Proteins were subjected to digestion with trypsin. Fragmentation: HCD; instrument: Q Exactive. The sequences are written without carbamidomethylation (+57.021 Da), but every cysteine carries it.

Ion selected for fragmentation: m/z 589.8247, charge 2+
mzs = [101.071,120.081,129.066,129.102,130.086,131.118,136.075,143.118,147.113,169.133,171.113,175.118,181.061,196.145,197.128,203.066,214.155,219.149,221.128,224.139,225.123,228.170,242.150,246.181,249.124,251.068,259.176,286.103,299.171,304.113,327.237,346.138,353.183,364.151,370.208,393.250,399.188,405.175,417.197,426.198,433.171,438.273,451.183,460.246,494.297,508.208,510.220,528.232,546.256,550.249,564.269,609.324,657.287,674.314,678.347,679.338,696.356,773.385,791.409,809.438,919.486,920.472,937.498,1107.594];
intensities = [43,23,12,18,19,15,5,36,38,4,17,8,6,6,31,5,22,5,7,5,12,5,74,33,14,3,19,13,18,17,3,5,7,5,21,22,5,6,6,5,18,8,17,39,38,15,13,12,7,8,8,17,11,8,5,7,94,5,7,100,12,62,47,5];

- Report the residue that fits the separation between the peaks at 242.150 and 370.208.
  The residue matching the gap of 128.058 is glutamine (Q), residue mass 128.059.

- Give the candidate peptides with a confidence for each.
  AGIQLSDTFVK - 99%

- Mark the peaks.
  101.071 = a2, 120.081 = imm. F, 129.066 = b2, 129.102 = y1-H2O, 130.086 = y1-NH3, 143.118 = int(GI-CO), 147.113 = y1, 171.113 = int(GI), 203.066 = int(SD), 214.155 = a3, 221.128 = int(TF-CO), 224.139 = b3-H2O, 228.170 = y2-H2O, 242.150 = b3, 246.181 = y2, 249.124 = int(TF), 286.103 = int(SDT-H2O), 299.171 = int(GIQ), 304.113 = int(SDT), 346.138 = int(DTF-H2O), 353.183 = b4-NH3, 364.151 = int(DTF), 370.208 = b4, 393.250 = y3, 417.197 = int(LSDT), 451.183 = int(SDTF), 460.246 = y8-H2O^2, 494.297 = y4, 609.324 = y5, 678.347 = y6-H2O, 696.356 = y6, 809.438 = y7, 919.486 = y8-H2O, 920.472 = y8-NH3, 937.498 = y8, 1107.594 = y10

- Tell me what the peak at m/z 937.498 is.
  The ion y8 accounts for m/z 937.498: the last 8 residues (QLSDTFVK), charge 1+.

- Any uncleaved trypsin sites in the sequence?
  Count: 0.